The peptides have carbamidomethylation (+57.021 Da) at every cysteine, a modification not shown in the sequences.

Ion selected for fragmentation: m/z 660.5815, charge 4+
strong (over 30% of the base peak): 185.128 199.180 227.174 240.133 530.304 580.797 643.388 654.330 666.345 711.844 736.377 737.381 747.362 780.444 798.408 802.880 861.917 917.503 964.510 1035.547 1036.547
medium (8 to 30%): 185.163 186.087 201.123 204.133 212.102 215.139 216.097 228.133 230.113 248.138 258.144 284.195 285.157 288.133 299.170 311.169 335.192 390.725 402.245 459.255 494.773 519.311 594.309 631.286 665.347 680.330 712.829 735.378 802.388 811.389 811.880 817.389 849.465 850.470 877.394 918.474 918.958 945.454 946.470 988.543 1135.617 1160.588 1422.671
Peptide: GVTASQM[Oxidation]LLTQADFGDAHHLQNLR
Chance of being right: 99%
Chemical formula: C112H179N35O37S
Error: +1.8 ppm
Matched intensity: 53%
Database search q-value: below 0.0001
Precursor neutral mass: 2638.297 Da
Residues whose order the peaks leave open: G1-T3, A4-L9, G15-D16, N22-R24
Fragment annotation: [(199.180, "int(LL-CO)"), (201.123, "int(VT)"), (212.102, "int(TQ-H2O)"), (215.139, "int(LT)"), (216.097, "int(SQ)"), (227.174, "int(LL)"), (228.133, "int(NL)"), (230.113, "int(TQ)"), (240.133, "b3-H2O"), (258.144, "b3"), (311.169, "b4-H2O"), (390.725, "y6(2+)"), (402.245, "y3"), (459.255, "y7(2+)"), (494.773, "y8(2+)"), (530.304, "y4"), (580.797, "y10(2+)"), (643.388, "y5"), (654.330, "y11(2+)"), (711.844, "y12(2+)"), (747.362, "y13(2+)"), (780.444, "y6"), (802.388, "y14-H2O(2+)"), (802.880, "y14-NH3(2+)"), (811.389, "y14(2+)"), (861.917, "y15(2+)"), (917.503, "y7"), (988.543, "y8"), (1160.588, "y10"), (1422.671, "y12")]

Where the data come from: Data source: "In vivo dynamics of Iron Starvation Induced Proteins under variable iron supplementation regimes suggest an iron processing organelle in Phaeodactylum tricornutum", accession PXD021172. Species: Phaeodactylum tricornutum. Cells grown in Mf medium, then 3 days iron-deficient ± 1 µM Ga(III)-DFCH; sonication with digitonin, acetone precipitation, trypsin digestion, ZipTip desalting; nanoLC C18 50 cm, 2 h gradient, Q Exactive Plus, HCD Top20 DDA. Experimental condition: material: cells. Proteins were subjected to digestion with trypsin. Tandem mass spectra were obtained on Q Exactive Plus.